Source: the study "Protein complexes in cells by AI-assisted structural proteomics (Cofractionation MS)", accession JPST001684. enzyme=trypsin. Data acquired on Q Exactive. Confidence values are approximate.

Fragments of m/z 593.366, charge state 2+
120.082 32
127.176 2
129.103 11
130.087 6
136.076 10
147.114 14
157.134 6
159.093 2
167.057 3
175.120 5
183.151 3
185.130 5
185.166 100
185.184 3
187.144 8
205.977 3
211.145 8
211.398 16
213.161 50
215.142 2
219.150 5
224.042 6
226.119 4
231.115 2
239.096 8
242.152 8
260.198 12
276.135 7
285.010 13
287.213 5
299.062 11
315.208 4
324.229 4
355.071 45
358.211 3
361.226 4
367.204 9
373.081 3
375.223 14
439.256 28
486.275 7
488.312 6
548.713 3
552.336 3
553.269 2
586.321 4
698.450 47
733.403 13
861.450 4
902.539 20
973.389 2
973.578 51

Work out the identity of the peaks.
185.17 a2, 973.58 y9, 213.16 b2, 698.45 y6, 120.08 immonium F, 439.26 internal PLID, 902.54 y8, 147.11 y1, 375.22 y3, 260.20 y2, 129.10 y1-H2O, 242.15 internal LAG, 211.15 internal PL, 276.14 internal AGF, 157.13 internal LA-CO, 130.09 y1-NH3, 488.31 y4, 185.13 internal LA, 324.23 internal PLI, 183.15 internal PL-CO

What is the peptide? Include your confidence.
  VLAGFPLIDIK	confident